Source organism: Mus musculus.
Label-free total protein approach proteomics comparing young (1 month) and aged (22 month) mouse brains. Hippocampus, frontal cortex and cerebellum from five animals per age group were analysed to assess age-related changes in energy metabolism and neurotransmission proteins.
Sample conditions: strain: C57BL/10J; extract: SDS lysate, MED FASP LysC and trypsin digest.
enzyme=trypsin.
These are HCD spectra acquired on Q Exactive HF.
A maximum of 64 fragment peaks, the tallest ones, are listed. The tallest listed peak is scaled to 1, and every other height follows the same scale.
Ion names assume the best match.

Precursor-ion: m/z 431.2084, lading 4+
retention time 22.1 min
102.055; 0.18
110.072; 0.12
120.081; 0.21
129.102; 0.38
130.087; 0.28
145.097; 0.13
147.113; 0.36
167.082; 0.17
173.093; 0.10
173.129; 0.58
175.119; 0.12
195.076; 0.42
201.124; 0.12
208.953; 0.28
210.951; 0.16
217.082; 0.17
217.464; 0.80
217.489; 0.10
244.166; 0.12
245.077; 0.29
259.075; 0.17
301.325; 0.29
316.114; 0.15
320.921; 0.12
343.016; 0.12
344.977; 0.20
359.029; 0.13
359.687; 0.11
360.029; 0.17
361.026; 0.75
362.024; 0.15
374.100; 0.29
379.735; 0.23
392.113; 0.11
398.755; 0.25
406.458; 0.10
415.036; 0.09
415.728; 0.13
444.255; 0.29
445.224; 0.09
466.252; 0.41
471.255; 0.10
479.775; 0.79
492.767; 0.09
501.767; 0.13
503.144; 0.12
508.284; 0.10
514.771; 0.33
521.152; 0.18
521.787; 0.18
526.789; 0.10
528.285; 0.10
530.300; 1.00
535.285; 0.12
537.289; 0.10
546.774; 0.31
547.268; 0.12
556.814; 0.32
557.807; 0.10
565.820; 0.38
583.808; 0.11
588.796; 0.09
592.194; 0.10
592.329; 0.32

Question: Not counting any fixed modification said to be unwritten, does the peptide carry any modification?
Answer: Modified: yes (oxidation on M2).

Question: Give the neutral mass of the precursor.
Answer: The expression (m/z − 1.00728) × 4 evaluates to 1720.804 Da.

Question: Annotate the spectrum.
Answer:
147.113  y1
379.735  y6++
444.255  y7++
479.775  y8++
530.300  y9++
565.820  y10++
392.113  b3
521.152  b4
592.194  b5
129.102  y1-H2O
130.087  y1-NH3
521.787  y9-NH3++
556.814  y10-H2O++
592.329  y11-H2O++
259.075  b2-H2O
374.100  b3-H2O
503.144  b4-H2O
102.055  a1
316.114  DEA internal

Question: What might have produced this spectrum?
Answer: EM(+15.99)DEAATAEERGRLK
Match probability: 99%

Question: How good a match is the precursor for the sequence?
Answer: Calculated m/z: 431.2085; error: -0.3 ppm.

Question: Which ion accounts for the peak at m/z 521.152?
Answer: Ion b4 is the peak at m/z 521.152: the first 4 residues (EMDE), charge 1+.